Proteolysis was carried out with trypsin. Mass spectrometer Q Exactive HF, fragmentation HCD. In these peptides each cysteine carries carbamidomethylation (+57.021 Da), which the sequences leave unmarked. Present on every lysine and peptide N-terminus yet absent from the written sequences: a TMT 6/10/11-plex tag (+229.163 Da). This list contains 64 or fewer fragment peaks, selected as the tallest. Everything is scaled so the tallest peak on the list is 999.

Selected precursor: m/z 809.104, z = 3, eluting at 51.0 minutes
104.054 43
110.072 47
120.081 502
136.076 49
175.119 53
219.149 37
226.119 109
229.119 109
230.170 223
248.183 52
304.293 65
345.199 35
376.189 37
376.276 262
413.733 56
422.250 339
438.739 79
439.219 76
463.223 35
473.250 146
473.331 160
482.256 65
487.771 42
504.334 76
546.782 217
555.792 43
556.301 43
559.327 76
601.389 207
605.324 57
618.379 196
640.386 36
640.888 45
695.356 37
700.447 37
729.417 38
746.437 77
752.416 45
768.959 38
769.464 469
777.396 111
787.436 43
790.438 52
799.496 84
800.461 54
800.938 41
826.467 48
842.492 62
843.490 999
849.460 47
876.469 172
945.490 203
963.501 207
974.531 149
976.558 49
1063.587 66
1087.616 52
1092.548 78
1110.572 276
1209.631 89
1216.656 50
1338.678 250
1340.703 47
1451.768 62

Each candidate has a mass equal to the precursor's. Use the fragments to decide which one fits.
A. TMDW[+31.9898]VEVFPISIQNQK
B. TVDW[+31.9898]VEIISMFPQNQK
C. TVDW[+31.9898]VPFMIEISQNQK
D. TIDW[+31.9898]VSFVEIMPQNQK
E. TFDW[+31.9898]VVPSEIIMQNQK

D, which is TIDW[+31.9898]VSFVEIMPQNQK.

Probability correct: 0.90
Explained peaks:
104.054,Imm-M
120.081,Imm-F
226.119,PQ internal
229.119,ID internal
230.170,whole tag
376.189,FVE internal
376.276,y1
413.733,y5-NH3++
422.250,y5++
463.223,SFVE internal
487.771,y6++
504.334,y2
559.327,b3
618.379,y3
729.417,y4-NH3
746.437,y4
777.396,b4
826.467,y5-NH3
843.490,y5
876.469,b5
945.490,b6-H2O
963.501,b6
974.531,y6
1087.616,y7
1092.548,b7-H2O
1110.572,b7
1209.631,b8
1216.656,y8
1338.678,b9
1451.768,b10